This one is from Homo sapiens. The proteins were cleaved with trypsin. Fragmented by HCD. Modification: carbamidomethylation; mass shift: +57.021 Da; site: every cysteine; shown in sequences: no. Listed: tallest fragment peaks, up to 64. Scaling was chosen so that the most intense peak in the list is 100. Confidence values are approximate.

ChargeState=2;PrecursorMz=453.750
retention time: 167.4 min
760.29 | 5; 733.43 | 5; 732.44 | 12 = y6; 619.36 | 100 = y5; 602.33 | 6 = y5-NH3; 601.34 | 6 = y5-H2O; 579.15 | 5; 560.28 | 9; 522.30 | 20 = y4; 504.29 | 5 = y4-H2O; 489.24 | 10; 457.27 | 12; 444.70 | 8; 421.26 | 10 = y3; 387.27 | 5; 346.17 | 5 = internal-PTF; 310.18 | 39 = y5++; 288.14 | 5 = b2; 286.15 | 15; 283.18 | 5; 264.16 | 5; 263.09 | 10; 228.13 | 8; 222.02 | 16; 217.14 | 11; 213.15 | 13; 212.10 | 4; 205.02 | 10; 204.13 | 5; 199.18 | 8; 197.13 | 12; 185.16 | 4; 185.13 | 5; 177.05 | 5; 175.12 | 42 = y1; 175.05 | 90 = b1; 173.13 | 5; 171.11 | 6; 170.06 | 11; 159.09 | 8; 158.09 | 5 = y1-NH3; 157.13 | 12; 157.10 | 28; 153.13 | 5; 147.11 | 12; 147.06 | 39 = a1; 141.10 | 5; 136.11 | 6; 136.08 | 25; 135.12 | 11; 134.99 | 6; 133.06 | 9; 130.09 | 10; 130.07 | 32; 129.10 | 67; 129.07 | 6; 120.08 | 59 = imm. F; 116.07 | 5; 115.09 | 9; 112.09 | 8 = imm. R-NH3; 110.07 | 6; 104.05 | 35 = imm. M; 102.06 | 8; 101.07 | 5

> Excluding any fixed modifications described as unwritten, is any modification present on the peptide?
Yep: carbamylation on the N-terminus.

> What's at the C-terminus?
R, arginine.

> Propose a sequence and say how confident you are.
[Carbamyl]-MLPTFVR
Probability correct: 0.90

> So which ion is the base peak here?
You are looking at y5 at m/z 619.36, which corresponds to the last 5 residues (PTFVR), charge 1+.

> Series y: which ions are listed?
y1, y3, y4, y5 and y6.

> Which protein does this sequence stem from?
Hexokinase-3 (HK3, P52790), residues 521 to 527 (other genes whose proteins hold it: 3).